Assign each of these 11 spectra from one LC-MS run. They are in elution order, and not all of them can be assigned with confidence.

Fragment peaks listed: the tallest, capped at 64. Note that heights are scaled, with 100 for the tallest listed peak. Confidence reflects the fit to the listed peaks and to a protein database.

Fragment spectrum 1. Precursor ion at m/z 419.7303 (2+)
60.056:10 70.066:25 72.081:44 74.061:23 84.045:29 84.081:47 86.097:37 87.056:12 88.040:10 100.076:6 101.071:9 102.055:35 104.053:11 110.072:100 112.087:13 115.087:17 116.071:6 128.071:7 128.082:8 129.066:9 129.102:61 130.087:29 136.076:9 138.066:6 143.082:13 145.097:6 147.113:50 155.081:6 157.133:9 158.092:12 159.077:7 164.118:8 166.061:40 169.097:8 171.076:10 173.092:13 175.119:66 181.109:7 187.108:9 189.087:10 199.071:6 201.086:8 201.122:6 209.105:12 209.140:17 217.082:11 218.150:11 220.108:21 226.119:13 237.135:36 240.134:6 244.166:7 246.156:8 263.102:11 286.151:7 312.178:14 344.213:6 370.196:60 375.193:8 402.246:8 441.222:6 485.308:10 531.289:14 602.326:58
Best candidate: VHAEVQR (confidence 0.90)
Peak identities: V immonium (72.081), E-H2O immonium (84.045), Q immonium (101.071), E immonium (102.055), H immonium (110.072), R-NH3 immonium (112.087), y1-NH3 (158.092), y1 (175.119), a2 (209.140), b2 (237.135), y2-NH3 (286.151), y6++ (370.196), y3 (402.246), y4 (531.289), y5 (602.326)

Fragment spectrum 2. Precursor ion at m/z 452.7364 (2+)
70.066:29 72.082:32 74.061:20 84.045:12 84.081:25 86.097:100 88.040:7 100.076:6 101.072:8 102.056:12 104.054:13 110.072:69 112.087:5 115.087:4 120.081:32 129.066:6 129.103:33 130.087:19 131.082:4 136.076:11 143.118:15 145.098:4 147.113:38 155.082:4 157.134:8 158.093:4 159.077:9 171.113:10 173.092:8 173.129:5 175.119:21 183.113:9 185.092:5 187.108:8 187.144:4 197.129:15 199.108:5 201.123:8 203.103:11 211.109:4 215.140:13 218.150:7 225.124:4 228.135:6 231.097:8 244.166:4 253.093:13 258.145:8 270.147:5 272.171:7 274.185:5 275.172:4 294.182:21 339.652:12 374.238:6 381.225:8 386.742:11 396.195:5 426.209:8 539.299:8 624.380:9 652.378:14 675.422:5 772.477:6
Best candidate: unidentified

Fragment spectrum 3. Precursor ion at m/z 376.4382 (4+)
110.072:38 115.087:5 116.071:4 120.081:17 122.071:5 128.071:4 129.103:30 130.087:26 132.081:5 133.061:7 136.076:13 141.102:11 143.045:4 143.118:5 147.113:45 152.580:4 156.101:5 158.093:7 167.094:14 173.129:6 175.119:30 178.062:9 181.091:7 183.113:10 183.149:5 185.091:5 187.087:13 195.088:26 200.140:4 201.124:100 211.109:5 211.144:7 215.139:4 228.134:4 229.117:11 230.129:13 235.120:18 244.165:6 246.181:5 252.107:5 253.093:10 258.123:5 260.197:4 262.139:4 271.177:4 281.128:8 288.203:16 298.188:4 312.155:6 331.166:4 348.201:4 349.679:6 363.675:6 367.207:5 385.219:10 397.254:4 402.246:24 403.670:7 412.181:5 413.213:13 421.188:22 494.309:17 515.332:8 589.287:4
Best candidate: GHGHTVHDM(ox)INLR (confidence 0.99)
Peak identities: H immonium (110.072), y1-NH3 (158.093), a2 (167.094), y1 (175.119), b2 (195.088), b3 (252.107), y2-NH3 (271.177), b8+++ (281.128), y2 (288.203), b7++ (363.675), y3-NH3 (385.219), y3 (402.246), b8-H2O++ (412.181), b8++ (421.188), y4 (515.332), b6 (589.287)

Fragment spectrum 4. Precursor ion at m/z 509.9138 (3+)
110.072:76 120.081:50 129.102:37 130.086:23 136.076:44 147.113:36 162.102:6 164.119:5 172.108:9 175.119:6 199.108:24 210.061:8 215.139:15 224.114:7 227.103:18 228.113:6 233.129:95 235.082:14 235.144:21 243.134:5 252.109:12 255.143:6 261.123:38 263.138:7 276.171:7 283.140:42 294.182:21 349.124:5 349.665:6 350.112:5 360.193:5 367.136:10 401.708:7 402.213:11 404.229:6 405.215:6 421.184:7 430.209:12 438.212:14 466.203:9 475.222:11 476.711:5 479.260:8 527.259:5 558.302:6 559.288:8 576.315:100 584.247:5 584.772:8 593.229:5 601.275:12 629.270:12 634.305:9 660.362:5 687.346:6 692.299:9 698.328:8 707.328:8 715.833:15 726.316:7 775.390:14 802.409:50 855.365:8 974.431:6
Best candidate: PYVDNHPEPGQFK (confidence 0.90)
Peak identities: H immonium (110.072), F immonium (120.081), y1-H2O (129.102), y1-NH3 (130.086), Y immonium (136.076), y1 (147.113), internal-PE-CO (199.108), internal-NH-CO (224.114), internal-PE (227.103), a2 (233.129), internal-YV-CO (235.144), internal-NH (252.109), b2 (261.123), internal-YV (263.138), y2-H2O (276.171), internal-PGQ (283.140), y2 (294.182), b3 (360.193), internal-DNH (367.136), y7++ (401.708), y3-H2O (404.229), y3-NH3 (405.215), internal-PGQF (430.209), internal-VDNH (466.203), b4 (475.222), b8++ (476.711), y4 (479.260), y9++ (527.259), y5-NH3 (559.288), y5 (576.315), y10++ (584.772), y11++ (634.305), y6-H2O (687.346), a6 (698.328), y12-NH3++ (707.328), y12++ (715.833), b6 (726.316), y7 (802.409)

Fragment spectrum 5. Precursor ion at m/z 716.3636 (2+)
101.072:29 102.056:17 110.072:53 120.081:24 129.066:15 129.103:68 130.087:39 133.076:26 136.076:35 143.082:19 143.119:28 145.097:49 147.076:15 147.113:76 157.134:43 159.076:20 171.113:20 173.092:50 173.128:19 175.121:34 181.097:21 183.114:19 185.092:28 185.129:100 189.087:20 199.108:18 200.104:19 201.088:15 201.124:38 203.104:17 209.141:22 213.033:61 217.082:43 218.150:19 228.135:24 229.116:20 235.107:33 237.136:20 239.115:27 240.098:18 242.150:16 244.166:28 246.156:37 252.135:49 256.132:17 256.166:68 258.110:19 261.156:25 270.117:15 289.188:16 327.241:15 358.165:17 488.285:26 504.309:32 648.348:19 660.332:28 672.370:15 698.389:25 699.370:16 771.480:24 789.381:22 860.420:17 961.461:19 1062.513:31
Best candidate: no reliable match

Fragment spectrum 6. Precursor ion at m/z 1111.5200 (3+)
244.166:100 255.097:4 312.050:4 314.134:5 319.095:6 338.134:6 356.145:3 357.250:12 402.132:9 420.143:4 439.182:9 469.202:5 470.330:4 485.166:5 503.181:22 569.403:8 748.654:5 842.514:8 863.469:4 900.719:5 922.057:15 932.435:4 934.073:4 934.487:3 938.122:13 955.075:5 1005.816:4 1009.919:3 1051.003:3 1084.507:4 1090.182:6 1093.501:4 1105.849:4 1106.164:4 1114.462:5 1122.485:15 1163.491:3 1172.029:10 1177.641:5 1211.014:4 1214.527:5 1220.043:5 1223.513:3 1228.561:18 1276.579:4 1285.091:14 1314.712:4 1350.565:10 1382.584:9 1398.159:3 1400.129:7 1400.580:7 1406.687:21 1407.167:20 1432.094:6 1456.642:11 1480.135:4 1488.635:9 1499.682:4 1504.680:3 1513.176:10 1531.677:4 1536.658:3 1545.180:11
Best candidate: (ac)-M(ox)ETTPQNEHNEHQQQQHAGHVEDVLLPK (confidence 0.90)
Peak identities: y2 (244.166), b2-CH4SO (255.097), b2 (319.095), b3-CH4SO (356.145), y3 (357.250), b3-H2O (402.132), b3 (420.143), internal-PQNE (469.202), y4 (470.330), b4-H2O (503.181), y5 (569.403), b16++ (1009.919), prec-CH4SO+++ (1090.182), prec-NH3+++ (1105.849), y11 (1177.641), b20++ (1211.014), y12 (1314.712), b23++ (1382.584), y24-NH3++ (1398.159), y24++ (1406.687), b24++ (1432.094), b25-NH3++ (1480.135), b25++ (1488.635), b26-NH3++ (1536.658), b26++ (1545.180)

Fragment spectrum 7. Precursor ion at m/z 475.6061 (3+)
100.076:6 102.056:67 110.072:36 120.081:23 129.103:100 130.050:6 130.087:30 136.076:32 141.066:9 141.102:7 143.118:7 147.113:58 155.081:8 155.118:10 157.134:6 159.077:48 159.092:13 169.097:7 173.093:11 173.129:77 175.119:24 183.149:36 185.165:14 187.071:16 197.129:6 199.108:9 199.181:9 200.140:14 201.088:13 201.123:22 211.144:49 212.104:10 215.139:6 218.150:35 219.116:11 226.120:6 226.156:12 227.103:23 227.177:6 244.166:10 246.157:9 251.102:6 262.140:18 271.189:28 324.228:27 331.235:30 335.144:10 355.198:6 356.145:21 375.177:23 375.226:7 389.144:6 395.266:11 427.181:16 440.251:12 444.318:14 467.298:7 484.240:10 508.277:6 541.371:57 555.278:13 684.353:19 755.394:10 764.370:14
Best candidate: unassigned

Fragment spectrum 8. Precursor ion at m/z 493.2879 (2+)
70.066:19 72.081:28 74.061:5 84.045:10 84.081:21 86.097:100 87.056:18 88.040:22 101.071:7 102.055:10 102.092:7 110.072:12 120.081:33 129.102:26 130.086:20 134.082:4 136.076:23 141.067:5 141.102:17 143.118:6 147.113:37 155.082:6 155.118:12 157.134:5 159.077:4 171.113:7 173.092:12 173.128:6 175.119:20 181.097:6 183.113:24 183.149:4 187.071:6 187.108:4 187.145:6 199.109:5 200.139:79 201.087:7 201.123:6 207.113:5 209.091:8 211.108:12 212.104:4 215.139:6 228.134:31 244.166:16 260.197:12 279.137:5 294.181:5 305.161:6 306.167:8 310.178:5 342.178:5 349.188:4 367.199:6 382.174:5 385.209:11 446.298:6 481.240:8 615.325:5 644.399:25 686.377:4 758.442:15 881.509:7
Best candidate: NLNPTSVIK (confidence 0.80); alternatively none of these (confidence 0.20)
Peak identities: P immonium (70.066), V immonium (72.081), T immonium (74.061), K-NH3 immonium (84.081), L/I immonium (86.097), a1 (87.056), y1-H2O (129.102), y1-NH3 (130.086), y1 (147.113), internal-PT-CO (171.113), internal-PT-H2O (181.097), internal-SV (187.108), internal-PT (199.109), a2 (200.139), b2-NH3 (211.108), internal-NP (212.104), y4-NH3++ (215.139), b2 (228.134), y2 (260.197), b3 (342.178), internal-PTSV (385.209), y4 (446.298), y6 (644.399), y7 (758.442)

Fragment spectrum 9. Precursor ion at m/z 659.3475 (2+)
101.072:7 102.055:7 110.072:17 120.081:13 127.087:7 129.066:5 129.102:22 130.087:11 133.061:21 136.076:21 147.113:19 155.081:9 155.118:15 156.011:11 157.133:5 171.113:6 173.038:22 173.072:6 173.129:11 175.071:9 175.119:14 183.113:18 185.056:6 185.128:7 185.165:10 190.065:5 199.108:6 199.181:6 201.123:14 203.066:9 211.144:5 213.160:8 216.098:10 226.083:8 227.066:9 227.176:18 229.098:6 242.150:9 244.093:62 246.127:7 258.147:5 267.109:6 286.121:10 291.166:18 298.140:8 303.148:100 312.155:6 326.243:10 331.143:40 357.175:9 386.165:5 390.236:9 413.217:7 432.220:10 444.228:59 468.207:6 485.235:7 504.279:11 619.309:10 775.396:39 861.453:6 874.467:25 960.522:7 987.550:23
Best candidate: not identified

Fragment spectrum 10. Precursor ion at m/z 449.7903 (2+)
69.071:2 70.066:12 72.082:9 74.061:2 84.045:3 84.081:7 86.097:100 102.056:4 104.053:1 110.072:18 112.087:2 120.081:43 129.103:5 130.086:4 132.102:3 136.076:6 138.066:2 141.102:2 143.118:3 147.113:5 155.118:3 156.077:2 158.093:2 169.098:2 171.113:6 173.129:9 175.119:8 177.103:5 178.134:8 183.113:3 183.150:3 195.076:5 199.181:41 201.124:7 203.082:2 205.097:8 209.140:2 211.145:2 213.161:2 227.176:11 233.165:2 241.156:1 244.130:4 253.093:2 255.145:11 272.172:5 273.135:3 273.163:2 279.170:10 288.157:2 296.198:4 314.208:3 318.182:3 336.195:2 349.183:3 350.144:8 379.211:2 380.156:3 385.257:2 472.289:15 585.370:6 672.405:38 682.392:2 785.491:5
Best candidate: LISLPLSR (confidence 0.75); alternatively none of these (confidence 0.25)
Peak identities: P immonium (70.066), L/I immonium (86.097), R-NH3 immonium (112.087), y1-NH3 (158.093), internal-IS-CO (173.129), y1 (175.119), internal-IS-H2O (183.113), internal-LP-CO (183.150), a2 (199.181), internal-IS (201.124), internal-LP (211.145), b2 (227.176), b3-H2O (296.198), b3 (314.208), y4 (472.289), y5 (585.370), y6 (672.405), y7 (785.491)

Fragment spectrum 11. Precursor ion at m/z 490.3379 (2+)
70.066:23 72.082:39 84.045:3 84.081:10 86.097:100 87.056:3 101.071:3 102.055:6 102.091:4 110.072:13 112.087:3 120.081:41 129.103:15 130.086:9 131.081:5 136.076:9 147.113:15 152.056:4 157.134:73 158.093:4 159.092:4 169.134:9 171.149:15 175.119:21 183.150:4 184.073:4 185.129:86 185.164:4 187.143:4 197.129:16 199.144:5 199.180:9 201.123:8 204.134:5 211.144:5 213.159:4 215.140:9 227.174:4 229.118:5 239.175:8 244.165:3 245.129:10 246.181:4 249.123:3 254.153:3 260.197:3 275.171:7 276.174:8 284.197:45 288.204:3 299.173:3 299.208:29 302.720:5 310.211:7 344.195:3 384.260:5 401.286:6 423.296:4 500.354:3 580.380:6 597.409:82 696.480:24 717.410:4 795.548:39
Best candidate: AIVVPVLLR (confidence 0.98)
Peak identities: P immonium (70.066), V immonium (72.082), L/I immonium (86.097), R-NH3 immonium (112.087), a2 (157.134), y1-NH3 (158.093), internal-VP-CO (169.134), internal-VV-CO (171.149), y1 (175.119), b2 (185.129), internal-IV-CO (185.164), internal-VP (197.129), internal-VV (199.144), internal-LL-CO (199.180), internal-IV (213.159), internal-LL (227.174), b3 (284.197), y2 (288.204), y5++ (299.208), internal-PVL (310.211), y3-NH3 (384.260), y3 (401.286), internal-PVLL (423.296), y4 (500.354), y5-NH3 (580.380), y5 (597.409), y6 (696.480), y7 (795.548)

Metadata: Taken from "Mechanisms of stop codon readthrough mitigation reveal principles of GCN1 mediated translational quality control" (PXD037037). Species listed for the study: Caenorhabditis elegans and Homo sapiens. Cleaved with trypsin. Data were collected with HCD fragmentation on Q Exactive HF.